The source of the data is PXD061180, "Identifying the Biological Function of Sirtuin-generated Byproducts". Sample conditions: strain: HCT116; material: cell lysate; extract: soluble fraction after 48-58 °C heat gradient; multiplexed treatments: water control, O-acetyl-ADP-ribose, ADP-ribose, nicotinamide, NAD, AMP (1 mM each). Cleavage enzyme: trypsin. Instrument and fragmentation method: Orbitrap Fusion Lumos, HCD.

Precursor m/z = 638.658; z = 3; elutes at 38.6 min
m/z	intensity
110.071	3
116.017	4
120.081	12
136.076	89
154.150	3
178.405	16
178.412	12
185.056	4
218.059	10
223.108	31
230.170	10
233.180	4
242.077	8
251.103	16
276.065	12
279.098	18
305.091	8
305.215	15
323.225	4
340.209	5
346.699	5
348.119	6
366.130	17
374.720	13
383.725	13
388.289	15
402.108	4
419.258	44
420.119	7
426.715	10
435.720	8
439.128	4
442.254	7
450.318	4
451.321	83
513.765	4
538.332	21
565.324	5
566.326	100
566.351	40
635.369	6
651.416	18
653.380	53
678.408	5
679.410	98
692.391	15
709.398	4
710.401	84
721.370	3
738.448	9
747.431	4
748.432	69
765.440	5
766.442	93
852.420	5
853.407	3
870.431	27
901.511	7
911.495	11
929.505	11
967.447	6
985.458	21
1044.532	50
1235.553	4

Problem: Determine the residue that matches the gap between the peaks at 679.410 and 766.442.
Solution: Gap of 87.032 observed, consistent with residue mass 87.032 for serine (S).

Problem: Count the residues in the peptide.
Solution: A total of 11 residues.

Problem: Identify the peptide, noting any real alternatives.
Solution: (tmtpro)-NFLSYDC(cam)GSDK(tmtpro)
Probability correct: 0.99

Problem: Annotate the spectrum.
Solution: 566.326: b_2, 679.410: b_3, 766.442: b_4, 136.076: Y immonium, 710.401: y_4, 451.321: y_1, 748.432: b_4-H2O, 653.380: y_3, 1044.532: b_6, 419.258: b_1, 566.351: y_2, 223.108: int SY-CO, 870.431: y_5, 985.458: y_6, 538.332: a_2, 279.098: int YD, 651.416: a_3, 366.130: int SYD, 251.103: int SY, 305.215: intact tag, 692.391: y_4-H2O, 120.081: F immonium, 276.065: int DC(cam), 929.505: b_5, 911.495: b_5-H2O, 426.715: y_5-H2O²⁺, 218.059: int C(cam)G, 738.448: a_4, 305.091: int C(cam)GS, 435.720: y_5²⁺, 901.511: a_5, 420.119: int DC(cam)GS, 967.447: y_6-H2O, 635.369: y_3-H2O, 348.119: int SYD-H2O, 852.420: y_5-H2O, 346.699: y_4-H2O²⁺, 1235.553: y_8, 439.128: int YDC(cam), 853.407: y_5-NH3

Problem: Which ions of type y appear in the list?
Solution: y1, y2, y3, y4, y5, y6 and y8.

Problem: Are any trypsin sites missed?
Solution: None present.

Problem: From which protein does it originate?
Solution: UL16-binding protein 3 (ULBP3, Q9BZM4), residues 61 to 71.